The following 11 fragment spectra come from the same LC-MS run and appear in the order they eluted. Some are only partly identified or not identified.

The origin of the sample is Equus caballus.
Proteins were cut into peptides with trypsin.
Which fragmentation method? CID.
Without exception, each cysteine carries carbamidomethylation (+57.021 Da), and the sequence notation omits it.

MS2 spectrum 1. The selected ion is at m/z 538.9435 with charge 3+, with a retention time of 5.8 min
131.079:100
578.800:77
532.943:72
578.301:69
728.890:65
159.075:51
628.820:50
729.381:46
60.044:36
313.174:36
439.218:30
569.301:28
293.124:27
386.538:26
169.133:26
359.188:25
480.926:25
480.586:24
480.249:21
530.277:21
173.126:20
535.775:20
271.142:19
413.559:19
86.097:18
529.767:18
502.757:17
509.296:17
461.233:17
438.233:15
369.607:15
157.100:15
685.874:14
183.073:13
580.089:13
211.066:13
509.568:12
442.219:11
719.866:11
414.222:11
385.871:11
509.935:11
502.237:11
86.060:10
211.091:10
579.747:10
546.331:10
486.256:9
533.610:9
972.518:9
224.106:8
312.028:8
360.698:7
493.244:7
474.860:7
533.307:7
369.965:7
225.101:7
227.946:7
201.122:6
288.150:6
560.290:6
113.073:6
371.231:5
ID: ASSLTPSPHTQHVPR (very likely)
Explained intensity: 40% | Backbone bonds with an ion: 5 of 14 | Protein: Uncharacterized protein (A0A9L0RLM6) | Protein's organism: Equus caballus
Assignments:
y8++	486.256
y9++	529.767
y10++	578.301
y11++	628.820
b2	159.075
b4	359.188
y13-H2O++	719.866
a2	131.079
precursor-H2O+++	532.943
int. SSL	288.150
imm S	60.044
imm L/I	86.097
y10++ isotope	578.800

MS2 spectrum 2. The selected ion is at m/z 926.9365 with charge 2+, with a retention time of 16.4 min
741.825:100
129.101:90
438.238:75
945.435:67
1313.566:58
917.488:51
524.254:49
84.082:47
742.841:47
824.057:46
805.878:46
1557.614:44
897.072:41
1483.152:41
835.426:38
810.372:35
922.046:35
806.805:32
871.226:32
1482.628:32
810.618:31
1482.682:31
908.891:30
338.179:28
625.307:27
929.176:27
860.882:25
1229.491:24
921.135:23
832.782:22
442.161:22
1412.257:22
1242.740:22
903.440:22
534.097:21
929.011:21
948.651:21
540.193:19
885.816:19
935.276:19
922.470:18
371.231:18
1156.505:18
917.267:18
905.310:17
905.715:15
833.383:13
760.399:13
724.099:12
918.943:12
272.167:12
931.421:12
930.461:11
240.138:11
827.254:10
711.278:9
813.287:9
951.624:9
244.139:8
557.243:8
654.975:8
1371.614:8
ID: LEKPTEHSMMMTVYR (very likely)
Explained intensity: 19% | Backbone bonds with an ion: 5 of 14 | Protein: tryptase (LOC100067932, F6UD89) | Protein's organism: Equus caballus
Assignments:
y2	338.179
y7	931.421
y12	1482.628
y12++	741.825
y13++	805.878
b3	371.231
b7	835.426
b8	922.470
imm K-NH3	84.082

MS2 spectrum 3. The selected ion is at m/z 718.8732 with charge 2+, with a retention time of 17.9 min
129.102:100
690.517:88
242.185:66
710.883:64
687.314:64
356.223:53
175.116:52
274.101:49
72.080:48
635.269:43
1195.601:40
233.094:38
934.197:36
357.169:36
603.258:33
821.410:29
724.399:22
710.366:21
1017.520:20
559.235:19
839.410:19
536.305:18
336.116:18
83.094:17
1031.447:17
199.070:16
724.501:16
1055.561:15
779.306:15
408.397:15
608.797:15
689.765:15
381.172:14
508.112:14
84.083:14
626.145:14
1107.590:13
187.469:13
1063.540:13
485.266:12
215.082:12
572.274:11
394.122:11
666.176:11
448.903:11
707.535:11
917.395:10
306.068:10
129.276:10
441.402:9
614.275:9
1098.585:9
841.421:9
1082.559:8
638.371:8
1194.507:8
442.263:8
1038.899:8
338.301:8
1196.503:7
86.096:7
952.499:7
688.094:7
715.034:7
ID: KLNELESDLTFK (long shot)
Assignments:
y6	710.366
y7	839.410
y8	952.499
y10	1195.601
b2	242.185
b3	356.223
b4	485.266
y1-H2O	129.102
y7-H2O	821.410
y9-H2O	1063.540
imm L/I	86.096

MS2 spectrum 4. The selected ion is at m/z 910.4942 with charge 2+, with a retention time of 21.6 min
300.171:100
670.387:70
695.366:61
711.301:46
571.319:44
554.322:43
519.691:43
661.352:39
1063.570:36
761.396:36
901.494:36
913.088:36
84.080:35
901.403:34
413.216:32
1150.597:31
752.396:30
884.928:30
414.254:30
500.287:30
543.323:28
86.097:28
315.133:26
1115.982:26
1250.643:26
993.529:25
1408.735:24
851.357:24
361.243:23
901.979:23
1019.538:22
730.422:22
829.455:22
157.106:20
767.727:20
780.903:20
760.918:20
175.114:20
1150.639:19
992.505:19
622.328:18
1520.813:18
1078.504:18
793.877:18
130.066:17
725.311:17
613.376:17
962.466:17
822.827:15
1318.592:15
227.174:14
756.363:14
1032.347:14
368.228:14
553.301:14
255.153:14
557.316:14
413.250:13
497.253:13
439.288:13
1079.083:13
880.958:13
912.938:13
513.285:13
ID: RVQNYLYNVLERPR (toss-up)
Assignments:
y4	557.316
y5	670.387
b5	661.352
b9	1150.597
y9-H2O++	571.319
precursor-H2O++	901.494
precursor-NH3++	901.979
imm L/I	86.097

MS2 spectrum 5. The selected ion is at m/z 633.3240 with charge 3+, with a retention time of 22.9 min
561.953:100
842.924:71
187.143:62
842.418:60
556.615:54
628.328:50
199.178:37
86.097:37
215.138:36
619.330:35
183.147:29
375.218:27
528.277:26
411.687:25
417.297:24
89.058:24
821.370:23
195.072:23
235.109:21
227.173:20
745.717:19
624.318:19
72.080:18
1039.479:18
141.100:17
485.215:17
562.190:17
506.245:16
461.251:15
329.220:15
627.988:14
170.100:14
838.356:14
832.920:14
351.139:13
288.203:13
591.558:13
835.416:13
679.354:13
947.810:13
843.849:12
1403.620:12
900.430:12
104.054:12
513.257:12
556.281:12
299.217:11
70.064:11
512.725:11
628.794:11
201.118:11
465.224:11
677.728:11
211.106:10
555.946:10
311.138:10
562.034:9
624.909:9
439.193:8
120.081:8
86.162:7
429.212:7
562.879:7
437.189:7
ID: TLPAMHFVDHSFQVIR (very likely)
Explained intensity: 36% | Backbone bonds with an ion: 4 of 15 | Protein: Zona pellucida binding protein 2 (ZPBP2, F6XUY7) | Protein's organism: Equus caballus
Assignments:
y2	288.203
y6++	375.218
y10++	624.318
y14++	842.418
y14+++	561.953
b2	215.138
a2	187.143
int. VDHS	439.193
imm P	70.064
imm V	72.080
imm L/I	86.097
imm M	104.054
imm F	120.081
y14++ isotope	842.924

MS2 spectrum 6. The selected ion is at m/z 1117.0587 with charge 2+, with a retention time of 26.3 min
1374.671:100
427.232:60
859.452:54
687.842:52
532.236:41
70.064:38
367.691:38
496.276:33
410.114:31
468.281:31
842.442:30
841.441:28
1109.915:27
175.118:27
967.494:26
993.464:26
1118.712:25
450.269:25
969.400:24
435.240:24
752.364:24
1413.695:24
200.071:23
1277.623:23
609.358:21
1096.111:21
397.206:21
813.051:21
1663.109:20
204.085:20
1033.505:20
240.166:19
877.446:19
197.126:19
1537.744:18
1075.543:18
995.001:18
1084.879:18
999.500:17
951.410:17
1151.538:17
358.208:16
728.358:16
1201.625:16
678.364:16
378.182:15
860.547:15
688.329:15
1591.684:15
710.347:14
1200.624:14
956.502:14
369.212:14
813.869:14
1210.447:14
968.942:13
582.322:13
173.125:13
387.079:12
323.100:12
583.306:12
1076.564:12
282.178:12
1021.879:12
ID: LDAPVISYPPFPGNEANYLR (very likely)
Explained intensity: 39% | Backbone bonds with an ion: 9 of 19 | Protein: Radial spoke head 6 homolog A (RSPH6A, A0A5F5PIM7) | Protein's organism: Equus caballus
Assignments:
y1	175.118
y9	1033.505
y11	1277.623
y12	1374.671
y12++	687.842
y13	1537.744
y17++	967.494
b4	397.206
b5	496.276
b6	609.358
b8	859.452
b9	956.502
b11	1200.624
b8-H2O	841.441
a4	369.212
a5	468.281
imm P	70.064
b8-H2O isotope	842.442
b11 isotope	1201.625

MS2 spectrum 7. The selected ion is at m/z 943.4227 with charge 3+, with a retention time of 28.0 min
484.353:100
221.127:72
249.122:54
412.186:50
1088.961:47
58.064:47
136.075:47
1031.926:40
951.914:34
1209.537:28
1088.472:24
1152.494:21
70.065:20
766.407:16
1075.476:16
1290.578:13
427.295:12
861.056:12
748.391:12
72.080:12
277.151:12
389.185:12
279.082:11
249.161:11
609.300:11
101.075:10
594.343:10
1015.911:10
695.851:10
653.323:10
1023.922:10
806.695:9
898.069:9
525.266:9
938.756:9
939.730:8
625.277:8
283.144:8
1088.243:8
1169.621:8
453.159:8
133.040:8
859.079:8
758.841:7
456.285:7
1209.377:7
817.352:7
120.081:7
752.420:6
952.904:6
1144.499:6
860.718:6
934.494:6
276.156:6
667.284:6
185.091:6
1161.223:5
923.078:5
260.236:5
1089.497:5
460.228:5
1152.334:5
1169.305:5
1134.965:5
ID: TFYLQLCPSSDAREDLFCYWEK (very likely)
Explained intensity: 48% | Backbone bonds with an ion: 8 of 21 | Protein: Golgi associated RAB2B interactor family member 3 (GARIN3, A0A9L0SY79) | Protein's organism: Equus caballus
Assignments:
y2	276.156
y11++	758.841
y15++	951.914
y16++	1031.926
y17++	1088.472
y18++	1152.494
y20++	1290.578
y20+++	860.718
b2	249.122
b3	412.186
b4	525.266
b5	653.323
b6	766.407
b6-H2O	748.391
a2	221.127
int. PS	185.091
int. YL	277.151
imm P	70.065
imm F	120.081
imm C(cam)	133.040
imm Y	136.075
y20+++ isotope	861.056

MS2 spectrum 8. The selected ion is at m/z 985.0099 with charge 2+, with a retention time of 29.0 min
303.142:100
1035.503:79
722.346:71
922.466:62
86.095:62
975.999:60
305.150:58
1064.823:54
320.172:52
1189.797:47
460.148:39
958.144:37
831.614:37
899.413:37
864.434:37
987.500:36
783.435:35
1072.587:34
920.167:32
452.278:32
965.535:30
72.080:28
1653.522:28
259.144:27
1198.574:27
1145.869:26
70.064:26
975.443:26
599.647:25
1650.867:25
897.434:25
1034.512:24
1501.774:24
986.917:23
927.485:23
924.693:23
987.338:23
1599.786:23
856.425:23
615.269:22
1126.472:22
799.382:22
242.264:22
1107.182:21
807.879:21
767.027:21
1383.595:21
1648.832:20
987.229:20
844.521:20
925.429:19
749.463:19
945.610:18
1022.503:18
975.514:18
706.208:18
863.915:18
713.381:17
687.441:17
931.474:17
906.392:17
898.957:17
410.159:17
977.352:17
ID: none found

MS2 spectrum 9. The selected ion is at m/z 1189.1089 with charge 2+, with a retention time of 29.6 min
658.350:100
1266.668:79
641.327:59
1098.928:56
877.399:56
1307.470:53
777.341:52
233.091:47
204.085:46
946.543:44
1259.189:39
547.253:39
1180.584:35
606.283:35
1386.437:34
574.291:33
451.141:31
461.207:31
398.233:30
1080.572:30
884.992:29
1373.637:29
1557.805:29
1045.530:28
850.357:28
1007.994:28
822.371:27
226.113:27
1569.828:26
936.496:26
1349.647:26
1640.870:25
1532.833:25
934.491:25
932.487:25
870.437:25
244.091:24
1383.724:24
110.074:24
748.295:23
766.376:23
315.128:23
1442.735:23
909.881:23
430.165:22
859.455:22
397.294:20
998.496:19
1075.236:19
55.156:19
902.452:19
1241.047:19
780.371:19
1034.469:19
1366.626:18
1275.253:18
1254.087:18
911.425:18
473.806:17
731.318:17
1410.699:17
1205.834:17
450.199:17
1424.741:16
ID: TMLDLYASVIHFQSLPGVETR (very likely)
Explained intensity: 24% | Backbone bonds with an ion: 7 of 20 | Protein: Isopropylmalate dehydrogenase-like domain-containing protein (LOC102148971, A0A9L0TBQ5) | Protein's organism: Equus caballus
Assignments:
y6	658.350
y12	1383.724
y14	1569.828
y15	1640.870
b2	233.091
b4	461.207
b5	574.291
y6-NH3	641.327
b8-H2O	877.399
precursor-NH3++	1180.584
imm H	110.074

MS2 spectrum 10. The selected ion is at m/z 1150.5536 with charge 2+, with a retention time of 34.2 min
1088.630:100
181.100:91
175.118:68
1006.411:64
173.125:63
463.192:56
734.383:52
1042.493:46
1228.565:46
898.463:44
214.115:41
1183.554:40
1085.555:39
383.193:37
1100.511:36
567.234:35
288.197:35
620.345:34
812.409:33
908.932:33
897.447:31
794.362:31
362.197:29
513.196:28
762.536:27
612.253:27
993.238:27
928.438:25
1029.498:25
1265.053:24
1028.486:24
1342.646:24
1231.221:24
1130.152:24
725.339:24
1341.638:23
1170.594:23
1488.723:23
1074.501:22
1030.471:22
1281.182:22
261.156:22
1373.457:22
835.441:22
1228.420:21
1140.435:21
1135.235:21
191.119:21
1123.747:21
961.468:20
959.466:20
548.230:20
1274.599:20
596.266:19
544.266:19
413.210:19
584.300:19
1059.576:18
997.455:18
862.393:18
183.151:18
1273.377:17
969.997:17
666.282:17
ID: SIYSDFVFLEAMYNQGFIR (very likely)
Explained intensity: 33% | Backbone bonds with an ion: 9 of 18
Assignments:
y1	175.118
y2	288.197
y5	620.345
y6	734.383
y7	897.447
y8	1028.486
y10	1228.565
y11	1341.638
y12	1488.723
b8	959.466
b5-H2O	548.230
b7-H2O	794.362
b10-H2O	1183.554
a2	173.125
int. YNQG	463.192
int. YSDF	513.196
y8 isotope	1029.498
y11 isotope	1342.646

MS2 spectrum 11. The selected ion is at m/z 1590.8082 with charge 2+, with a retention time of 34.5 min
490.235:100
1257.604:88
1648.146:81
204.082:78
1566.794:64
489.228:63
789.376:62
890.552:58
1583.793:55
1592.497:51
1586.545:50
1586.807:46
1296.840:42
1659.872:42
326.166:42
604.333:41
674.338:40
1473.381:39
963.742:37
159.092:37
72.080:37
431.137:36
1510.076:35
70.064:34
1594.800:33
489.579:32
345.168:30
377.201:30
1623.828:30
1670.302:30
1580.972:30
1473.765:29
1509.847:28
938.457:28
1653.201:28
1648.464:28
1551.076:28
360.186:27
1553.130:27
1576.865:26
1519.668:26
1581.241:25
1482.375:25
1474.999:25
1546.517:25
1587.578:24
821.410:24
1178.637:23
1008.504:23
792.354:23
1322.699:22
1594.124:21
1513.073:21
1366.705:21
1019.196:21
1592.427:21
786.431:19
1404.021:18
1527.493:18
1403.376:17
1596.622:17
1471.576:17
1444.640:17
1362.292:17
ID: unknown